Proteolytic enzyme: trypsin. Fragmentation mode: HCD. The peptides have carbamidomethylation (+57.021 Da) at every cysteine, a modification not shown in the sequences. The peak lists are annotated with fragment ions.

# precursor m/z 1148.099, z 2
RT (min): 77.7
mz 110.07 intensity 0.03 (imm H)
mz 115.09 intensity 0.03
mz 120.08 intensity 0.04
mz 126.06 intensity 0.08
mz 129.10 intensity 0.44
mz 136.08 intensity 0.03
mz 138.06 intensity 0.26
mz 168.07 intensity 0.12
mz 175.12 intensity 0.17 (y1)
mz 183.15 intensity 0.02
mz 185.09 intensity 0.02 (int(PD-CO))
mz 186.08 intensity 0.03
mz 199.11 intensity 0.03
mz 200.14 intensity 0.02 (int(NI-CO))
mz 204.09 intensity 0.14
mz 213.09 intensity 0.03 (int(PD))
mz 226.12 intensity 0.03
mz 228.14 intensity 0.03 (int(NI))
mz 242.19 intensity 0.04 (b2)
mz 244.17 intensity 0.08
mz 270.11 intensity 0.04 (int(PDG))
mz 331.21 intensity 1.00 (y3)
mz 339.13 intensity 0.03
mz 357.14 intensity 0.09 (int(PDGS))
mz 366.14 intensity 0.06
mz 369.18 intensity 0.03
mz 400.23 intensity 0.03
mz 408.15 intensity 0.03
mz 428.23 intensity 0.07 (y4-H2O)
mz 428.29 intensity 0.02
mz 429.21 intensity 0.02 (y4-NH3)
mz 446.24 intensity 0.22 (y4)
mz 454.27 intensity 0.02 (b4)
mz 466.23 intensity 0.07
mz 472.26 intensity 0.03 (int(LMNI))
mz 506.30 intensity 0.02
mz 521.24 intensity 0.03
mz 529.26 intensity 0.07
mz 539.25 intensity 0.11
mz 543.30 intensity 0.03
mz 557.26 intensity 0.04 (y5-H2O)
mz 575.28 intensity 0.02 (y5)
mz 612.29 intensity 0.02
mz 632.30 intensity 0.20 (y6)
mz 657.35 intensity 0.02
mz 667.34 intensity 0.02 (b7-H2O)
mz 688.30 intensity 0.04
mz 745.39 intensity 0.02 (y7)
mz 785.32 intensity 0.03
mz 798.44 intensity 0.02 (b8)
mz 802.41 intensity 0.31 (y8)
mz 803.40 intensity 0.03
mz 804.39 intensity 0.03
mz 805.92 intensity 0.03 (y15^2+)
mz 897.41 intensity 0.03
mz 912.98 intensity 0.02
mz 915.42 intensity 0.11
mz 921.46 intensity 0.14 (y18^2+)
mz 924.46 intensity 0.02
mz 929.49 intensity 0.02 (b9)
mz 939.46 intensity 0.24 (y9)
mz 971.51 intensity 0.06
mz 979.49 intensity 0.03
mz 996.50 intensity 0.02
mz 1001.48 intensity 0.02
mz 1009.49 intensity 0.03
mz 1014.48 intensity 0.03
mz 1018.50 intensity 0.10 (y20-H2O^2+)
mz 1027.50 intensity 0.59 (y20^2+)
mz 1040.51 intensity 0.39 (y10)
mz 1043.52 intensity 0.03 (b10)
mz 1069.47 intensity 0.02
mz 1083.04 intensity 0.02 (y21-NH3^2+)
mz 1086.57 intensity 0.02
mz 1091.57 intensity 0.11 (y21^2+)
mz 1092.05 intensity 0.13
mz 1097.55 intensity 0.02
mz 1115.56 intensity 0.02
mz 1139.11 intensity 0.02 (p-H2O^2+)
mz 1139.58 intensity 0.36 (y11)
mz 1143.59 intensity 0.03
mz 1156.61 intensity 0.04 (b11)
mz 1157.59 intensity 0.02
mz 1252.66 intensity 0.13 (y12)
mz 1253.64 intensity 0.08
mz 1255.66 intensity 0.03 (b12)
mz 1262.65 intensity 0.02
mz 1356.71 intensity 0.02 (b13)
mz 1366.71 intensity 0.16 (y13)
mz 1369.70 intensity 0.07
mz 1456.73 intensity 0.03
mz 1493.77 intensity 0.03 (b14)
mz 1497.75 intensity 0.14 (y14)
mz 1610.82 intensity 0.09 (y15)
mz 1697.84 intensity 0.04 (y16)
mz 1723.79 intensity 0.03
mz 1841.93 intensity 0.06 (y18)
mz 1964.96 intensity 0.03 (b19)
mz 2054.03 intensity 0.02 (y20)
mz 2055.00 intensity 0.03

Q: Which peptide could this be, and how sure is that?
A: IKPDGSSLMNIVTHGIGEN(deam)GVR
Confidence in the match: 0.90
Next best: none in contention